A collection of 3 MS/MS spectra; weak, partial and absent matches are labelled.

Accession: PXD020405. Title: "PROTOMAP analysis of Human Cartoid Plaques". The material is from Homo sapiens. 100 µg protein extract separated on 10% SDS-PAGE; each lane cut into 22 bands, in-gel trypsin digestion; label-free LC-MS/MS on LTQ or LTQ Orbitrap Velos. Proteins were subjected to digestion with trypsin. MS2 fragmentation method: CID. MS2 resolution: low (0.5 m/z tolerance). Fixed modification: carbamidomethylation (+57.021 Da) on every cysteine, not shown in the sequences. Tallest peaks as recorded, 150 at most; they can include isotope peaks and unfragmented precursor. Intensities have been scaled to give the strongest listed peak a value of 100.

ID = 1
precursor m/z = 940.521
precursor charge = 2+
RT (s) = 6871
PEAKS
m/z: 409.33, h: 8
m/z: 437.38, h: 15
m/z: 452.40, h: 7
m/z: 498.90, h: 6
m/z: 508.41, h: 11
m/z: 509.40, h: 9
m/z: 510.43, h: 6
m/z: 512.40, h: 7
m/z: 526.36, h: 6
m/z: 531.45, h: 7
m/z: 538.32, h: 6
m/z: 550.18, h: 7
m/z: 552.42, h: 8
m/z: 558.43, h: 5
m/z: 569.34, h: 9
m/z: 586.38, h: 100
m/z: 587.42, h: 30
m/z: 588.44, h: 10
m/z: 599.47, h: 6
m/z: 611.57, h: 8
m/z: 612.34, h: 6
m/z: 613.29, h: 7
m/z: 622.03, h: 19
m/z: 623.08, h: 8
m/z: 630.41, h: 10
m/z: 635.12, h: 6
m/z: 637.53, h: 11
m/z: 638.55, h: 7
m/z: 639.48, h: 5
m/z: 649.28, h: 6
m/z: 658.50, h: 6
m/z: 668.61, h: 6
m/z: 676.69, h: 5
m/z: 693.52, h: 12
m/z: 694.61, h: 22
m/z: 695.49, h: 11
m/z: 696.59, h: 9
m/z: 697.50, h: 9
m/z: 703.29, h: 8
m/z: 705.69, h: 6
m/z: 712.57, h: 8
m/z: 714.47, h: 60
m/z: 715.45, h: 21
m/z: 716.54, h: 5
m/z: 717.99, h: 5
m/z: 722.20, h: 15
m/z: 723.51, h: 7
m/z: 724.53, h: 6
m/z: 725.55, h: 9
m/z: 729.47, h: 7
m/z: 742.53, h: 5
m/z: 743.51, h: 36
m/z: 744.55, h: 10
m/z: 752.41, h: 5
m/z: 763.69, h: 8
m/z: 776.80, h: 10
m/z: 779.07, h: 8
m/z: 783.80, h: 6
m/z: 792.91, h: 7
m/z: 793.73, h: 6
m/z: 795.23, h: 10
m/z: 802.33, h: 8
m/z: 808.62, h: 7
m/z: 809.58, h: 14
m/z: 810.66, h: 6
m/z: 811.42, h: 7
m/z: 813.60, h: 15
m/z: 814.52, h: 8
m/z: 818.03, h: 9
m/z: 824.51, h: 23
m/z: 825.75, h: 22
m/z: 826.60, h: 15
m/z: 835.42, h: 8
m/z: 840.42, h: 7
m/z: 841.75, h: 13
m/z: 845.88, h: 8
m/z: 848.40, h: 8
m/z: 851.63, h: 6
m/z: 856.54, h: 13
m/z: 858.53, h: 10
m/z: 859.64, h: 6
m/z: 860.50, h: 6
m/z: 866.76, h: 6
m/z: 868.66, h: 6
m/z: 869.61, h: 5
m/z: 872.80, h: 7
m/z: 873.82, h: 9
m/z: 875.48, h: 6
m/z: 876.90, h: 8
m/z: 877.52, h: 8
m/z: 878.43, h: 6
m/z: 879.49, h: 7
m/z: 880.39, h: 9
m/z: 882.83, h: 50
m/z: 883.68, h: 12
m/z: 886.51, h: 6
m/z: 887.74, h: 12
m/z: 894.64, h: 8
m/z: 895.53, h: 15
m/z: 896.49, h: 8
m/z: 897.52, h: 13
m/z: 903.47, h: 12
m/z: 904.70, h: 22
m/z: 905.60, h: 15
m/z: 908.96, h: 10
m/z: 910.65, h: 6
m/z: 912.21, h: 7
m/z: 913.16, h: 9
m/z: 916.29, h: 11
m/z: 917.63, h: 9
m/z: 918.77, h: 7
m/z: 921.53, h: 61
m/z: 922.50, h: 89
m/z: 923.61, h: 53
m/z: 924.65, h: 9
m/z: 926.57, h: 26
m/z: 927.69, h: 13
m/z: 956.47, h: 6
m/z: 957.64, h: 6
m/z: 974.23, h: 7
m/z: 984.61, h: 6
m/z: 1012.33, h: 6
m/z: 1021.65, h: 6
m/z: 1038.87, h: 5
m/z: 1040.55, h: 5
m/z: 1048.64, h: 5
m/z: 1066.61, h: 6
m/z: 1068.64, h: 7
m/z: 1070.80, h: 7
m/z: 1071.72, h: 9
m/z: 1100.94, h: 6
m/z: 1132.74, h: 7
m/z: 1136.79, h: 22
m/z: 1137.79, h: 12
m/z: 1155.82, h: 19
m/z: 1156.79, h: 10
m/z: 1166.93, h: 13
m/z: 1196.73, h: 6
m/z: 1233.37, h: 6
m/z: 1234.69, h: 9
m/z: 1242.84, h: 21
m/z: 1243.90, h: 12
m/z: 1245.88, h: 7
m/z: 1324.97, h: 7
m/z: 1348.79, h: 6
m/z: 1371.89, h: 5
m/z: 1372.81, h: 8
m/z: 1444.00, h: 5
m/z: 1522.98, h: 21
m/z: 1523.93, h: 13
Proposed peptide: DIKPQN(deam)LLVDPDTAVLK
ID confidence: weak, 55%
Alternatives: DIKPQ(deam)NLLVDPDTAVLK - very weak, 10%
Too few site-determining ions to place the modification firmly.
Annotated peaks for the leading candidate: 531.45 y5, 743.51 y7, 858.53 y8, 882.83 y16^2, 1234.69 b11, 840.42 y8-H2O, 437.38 b4-NH3, 744.55 y7 iso1, 859.64 y8 iso1

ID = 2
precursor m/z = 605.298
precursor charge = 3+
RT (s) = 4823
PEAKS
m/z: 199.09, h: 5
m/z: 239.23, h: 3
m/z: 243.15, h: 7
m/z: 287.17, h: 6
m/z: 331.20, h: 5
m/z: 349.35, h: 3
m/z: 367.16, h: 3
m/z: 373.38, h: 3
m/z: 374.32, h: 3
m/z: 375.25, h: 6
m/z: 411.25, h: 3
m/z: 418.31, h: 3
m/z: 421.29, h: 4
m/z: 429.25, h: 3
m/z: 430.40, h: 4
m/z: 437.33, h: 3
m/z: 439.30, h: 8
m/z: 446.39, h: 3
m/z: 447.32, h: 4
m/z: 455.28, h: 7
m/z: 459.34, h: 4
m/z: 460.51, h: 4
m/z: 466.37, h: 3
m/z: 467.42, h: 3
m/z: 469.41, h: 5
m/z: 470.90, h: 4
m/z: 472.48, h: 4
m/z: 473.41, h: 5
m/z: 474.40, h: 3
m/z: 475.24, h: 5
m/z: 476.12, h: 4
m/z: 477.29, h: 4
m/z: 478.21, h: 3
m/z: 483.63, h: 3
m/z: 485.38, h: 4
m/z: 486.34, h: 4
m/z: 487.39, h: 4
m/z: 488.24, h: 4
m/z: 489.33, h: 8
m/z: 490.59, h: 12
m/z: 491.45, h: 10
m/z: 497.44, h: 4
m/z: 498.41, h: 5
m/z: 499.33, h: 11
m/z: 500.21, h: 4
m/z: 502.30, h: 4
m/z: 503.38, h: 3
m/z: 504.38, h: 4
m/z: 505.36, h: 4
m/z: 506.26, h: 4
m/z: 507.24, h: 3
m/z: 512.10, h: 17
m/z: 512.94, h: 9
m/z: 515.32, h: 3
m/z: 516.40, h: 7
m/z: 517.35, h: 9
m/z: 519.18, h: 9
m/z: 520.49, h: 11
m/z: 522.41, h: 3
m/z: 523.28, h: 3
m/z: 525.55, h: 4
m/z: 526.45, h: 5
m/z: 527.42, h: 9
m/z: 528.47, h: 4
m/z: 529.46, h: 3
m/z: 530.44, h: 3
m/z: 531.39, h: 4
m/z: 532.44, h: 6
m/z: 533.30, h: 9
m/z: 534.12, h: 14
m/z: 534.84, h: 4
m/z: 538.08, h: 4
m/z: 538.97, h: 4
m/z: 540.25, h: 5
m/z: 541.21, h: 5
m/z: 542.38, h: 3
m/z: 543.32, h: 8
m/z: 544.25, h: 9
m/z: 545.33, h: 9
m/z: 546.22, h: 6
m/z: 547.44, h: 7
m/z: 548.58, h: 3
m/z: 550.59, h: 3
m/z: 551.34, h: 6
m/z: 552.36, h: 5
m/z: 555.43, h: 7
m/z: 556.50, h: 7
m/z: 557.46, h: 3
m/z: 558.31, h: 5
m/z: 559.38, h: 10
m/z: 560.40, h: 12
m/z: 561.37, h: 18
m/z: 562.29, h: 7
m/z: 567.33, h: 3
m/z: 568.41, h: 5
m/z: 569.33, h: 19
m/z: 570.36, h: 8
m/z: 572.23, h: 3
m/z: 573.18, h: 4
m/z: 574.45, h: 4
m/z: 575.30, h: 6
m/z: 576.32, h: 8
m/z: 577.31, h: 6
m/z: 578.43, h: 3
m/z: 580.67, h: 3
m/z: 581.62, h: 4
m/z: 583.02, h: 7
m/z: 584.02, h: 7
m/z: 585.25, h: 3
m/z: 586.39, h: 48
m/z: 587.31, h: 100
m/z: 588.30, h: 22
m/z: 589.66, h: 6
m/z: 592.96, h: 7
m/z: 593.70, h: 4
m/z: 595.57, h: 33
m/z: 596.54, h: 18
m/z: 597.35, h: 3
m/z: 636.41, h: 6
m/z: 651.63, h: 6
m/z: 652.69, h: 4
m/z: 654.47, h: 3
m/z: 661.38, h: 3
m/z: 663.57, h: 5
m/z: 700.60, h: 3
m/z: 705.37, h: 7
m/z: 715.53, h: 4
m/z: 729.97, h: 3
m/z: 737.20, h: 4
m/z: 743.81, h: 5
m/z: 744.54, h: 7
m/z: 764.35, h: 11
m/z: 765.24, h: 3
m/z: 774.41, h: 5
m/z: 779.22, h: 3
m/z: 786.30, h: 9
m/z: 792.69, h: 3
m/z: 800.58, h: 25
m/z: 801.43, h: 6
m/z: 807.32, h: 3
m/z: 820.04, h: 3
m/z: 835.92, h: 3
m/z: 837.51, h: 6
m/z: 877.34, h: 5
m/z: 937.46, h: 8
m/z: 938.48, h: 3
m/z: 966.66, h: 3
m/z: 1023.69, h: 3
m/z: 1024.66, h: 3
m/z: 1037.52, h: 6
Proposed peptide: DN(deam)SKNTLYLQM(ox)NSLR
ID confidence: weak, 50%
Alternatives: DNSKN(deam)TLYLQM(ox)NSLR - weak, 45%
Too few site-determining ions to place the modification firmly.
Annotated peaks for the leading candidate: 375.25 y3, 489.33 y4, 636.41 y5, 764.35 y6, 439.30 y7^2, 560.40 b5, 661.38 b6, 774.41 b7, 937.46 b8, 765.24 y6 iso1, 938.48 b8 iso1

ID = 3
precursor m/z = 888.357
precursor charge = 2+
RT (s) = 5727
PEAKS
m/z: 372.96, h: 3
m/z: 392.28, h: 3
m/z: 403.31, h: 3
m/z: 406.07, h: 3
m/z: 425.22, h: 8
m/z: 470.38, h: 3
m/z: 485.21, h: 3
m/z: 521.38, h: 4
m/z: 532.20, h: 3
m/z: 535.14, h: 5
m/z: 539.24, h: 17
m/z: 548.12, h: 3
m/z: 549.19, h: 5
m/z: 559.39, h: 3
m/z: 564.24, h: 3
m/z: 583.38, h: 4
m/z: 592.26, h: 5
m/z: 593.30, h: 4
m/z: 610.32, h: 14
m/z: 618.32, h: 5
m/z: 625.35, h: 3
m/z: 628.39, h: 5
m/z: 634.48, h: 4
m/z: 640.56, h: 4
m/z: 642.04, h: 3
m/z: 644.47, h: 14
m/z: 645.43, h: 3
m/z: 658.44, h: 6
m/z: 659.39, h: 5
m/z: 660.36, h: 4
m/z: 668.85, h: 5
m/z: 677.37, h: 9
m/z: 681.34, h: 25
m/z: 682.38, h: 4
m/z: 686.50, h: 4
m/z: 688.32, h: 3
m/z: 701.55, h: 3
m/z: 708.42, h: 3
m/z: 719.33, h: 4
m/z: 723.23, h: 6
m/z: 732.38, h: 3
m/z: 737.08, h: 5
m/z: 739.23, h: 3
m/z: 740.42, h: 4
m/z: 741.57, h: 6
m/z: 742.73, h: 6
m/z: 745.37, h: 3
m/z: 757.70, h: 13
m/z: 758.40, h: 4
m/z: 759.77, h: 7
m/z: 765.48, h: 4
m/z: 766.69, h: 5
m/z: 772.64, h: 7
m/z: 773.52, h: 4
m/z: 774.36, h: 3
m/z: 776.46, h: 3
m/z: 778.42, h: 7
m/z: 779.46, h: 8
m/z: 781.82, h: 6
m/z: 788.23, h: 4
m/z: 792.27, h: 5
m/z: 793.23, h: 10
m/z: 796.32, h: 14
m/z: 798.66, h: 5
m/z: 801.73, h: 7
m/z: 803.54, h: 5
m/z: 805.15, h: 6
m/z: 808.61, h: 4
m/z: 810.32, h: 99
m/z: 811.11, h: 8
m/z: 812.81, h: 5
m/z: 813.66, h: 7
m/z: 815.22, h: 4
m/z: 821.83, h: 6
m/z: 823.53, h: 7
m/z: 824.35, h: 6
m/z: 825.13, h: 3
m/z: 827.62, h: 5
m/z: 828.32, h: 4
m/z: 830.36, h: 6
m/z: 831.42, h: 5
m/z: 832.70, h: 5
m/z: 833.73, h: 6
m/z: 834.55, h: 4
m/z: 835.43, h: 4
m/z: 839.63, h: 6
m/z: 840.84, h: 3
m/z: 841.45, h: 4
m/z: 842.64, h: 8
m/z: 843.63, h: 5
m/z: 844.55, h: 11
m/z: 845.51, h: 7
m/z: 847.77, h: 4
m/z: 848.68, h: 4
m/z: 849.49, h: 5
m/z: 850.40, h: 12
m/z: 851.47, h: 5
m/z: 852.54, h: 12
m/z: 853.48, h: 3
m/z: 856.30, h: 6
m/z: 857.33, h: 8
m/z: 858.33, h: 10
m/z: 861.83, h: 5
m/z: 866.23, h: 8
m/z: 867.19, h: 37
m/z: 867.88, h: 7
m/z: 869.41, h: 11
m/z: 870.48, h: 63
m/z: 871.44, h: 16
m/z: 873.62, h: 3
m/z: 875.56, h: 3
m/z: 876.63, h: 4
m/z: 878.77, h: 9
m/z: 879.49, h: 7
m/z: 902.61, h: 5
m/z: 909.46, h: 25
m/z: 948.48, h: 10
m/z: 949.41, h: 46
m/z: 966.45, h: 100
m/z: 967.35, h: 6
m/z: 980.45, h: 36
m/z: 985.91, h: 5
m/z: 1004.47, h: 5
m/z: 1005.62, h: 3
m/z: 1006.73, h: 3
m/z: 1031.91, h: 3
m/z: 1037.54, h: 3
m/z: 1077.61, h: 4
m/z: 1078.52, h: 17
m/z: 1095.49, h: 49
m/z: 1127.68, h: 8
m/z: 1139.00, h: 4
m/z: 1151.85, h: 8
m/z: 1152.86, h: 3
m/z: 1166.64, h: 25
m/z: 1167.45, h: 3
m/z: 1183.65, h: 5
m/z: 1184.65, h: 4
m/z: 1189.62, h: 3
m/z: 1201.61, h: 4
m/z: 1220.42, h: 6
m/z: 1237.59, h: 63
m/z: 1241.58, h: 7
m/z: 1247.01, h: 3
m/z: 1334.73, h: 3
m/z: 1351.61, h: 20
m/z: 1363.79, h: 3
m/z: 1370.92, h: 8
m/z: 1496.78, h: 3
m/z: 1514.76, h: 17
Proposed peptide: EM(ox)EENFAVEAANYQD
ID confidence: very strong, 99%
Formula: C74H106N18O31S
Residues the ladder does not order: E1-E4, N5-F6, Q14-D15
Annotated peaks: 425.22 y3, 539.24 y4, 610.32 y5, 681.34 y6, 810.32 y7, 909.46 y8, 980.45 y9, 1241.58 y11, 535.14 b4, 796.32 b6, 867.19 b7, 966.45 b8, 1095.49 b9, 1166.64 b10, 1237.59 b11, 1351.61 b12, 1514.76 b13, 592.26 y5-H2O, 778.42 b6-H2O, 779.46 b6-NH3, 850.40 b7-NH3, 948.48 b8-H2O, 949.41 b8-NH3, 1078.52 b9-NH3, 682.38 y6 iso1, 851.47 b7-NH3 iso1, 967.35 b8 iso1, 1167.45 b10 iso1